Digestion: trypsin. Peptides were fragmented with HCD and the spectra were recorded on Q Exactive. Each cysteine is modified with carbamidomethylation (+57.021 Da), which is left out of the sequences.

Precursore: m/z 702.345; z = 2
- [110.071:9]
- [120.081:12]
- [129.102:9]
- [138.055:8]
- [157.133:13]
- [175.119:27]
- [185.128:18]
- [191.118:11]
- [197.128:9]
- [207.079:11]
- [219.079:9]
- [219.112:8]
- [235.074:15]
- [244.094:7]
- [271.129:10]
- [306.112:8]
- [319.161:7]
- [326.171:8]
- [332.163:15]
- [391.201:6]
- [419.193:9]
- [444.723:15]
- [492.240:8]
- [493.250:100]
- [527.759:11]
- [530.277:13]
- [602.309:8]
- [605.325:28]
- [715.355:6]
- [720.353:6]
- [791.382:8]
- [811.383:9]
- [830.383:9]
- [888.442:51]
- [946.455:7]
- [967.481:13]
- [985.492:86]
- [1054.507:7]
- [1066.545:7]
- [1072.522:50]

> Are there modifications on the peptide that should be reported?
Yes, the peptide is modified: oxidation on M3.

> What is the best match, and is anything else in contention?
IAM(ox)SPPADLTTDR (0.99)

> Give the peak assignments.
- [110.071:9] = unknown
- [120.081:12] = unknown
- [129.102:9] = unknown
- [138.055:8] = unknown
- [157.133:13] = a2
- [175.119:27] = y1
- [185.128:18] = b2
- [191.118:11] = unknown
- [197.128:9] = unknown
- [207.079:11] = internal M(ox)S-CO
- [219.079:9] = internal AM(ox)
- [219.112:8] = unknown
- [235.074:15] = internal M(ox)S
- [244.094:7] = unknown
- [271.129:10] = unknown
- [306.112:8] = internal AM(ox)S
- [319.161:7] = unknown
- [326.171:8] = unknown
- [332.163:15] = b3
- [391.201:6] = a4
- [419.193:9] = b4
- [444.723:15] = y8++
- [492.240:8] = y4
- [493.250:100] = y9++
- [527.759:11] = y10-H2O++
- [530.277:13] = unknown
- [602.309:8] = unknown
- [605.325:28] = y5
- [715.355:6] = unknown
- [720.353:6] = y6
- [791.382:8] = y7
- [811.383:9] = unknown
- [830.383:9] = unknown
- [888.442:51] = y8
- [946.455:7] = unknown
- [967.481:13] = y9-H2O
- [985.492:86] = y9
- [1054.507:7] = y10-H2O
- [1066.545:7] = unknown
- [1072.522:50] = y10

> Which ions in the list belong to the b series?
b2, b3 and b4.

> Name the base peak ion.
m/z 493.250 is labelled y9++, which refers to the last 9 residues (PPADLTTDR), charge 2+.